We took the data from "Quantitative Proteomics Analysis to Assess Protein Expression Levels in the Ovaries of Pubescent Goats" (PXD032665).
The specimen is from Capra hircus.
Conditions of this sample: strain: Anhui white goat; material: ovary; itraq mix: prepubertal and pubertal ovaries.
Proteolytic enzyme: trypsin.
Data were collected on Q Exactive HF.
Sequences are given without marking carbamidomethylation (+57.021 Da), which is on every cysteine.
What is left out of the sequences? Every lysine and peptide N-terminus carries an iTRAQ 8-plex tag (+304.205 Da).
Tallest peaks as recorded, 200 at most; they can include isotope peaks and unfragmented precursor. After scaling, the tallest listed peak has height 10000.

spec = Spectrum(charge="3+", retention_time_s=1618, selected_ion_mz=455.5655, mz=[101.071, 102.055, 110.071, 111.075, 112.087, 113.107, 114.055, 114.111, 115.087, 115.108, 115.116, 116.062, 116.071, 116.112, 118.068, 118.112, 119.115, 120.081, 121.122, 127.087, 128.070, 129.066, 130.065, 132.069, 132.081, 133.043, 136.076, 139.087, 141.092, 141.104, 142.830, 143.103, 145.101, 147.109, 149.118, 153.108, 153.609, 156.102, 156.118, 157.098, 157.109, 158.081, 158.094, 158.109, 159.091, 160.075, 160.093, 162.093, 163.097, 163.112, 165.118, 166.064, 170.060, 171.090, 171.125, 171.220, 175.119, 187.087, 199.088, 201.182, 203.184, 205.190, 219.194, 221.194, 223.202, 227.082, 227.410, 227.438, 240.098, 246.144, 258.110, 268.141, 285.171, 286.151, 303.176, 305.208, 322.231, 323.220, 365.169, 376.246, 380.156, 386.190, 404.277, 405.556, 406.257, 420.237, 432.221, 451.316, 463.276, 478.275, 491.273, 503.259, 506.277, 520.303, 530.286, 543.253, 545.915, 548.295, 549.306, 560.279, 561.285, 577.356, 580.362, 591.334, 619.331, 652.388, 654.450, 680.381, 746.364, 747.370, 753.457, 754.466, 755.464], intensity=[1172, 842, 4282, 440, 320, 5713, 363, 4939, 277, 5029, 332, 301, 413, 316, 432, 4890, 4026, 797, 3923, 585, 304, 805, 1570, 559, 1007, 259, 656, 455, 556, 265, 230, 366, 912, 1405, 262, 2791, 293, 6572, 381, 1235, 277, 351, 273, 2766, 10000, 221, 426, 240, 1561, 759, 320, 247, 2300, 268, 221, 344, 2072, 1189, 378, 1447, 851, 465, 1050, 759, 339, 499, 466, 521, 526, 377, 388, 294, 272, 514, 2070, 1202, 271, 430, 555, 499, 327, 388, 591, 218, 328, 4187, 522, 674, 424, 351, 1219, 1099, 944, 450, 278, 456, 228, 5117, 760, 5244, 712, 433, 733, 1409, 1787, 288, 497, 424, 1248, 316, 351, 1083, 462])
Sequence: DAGAWGAEQR
Confidence in the match: 0.99
PTMs: only the fixed ones
Molecular formula: C51[13C]7H89N18[15N]O19
Calculated mass: 1363.6787 Da
Precursor mass error: -3.0 ppm
Intensity explained: 54%
Cleavages seen: 9 of 9
Stretches of unproven order: none
Marked peaks: imm. W at 159.09, reporter at 113.11, y5 at 560.28, b3 at 548.30, reporter at 115.11, reporter at 114.11, reporter at 118.11, b1 at 420.24, reporter at 119.12, reporter at 121.12, y1 at 175.12, y2 at 303.18, b4 at 619.33, y6 at 746.36, b2 at 491.27, imm. Q at 101.07, y4 at 503.26, imm. E at 102.06, y5 iso1 at 561.29, y6-NH3^2 at 365.17, int GAE-H2O at 240.10, y3 at 432.22, y2-NH3 at 286.15, y5-NH3 at 543.25, a3 at 520.30, imm. W iso1 at 160.09, a2 at 463.28, int GAE at 258.11, reporter at 115.12, imm. R-NH3 at 112.09, y6 iso1 at 747.37, reporter at 116.11, b3-H2O at 530.29, y1-H2O at 157.11, y1-NH3 at 158.09